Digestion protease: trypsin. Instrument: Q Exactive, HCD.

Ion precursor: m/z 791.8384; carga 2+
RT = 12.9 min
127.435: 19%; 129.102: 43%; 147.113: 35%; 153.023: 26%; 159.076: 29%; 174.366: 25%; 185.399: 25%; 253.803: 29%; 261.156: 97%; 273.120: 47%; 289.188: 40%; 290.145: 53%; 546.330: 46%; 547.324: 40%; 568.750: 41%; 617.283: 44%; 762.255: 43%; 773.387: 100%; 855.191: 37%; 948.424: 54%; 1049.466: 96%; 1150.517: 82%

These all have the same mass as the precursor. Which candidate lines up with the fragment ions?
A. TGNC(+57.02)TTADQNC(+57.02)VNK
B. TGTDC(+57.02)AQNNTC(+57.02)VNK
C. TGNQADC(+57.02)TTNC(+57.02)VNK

TGNC(+57.02)TTADQNC(+57.02)VNK, candidate A.

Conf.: very strong, 99%
What each peak is:
261.16: y_2
1049.47: y_9
1150.52: y_10
948.42: y_8
273.12: b_3
129.10: y_1-H2O
147.11: y_1
159.08: b_2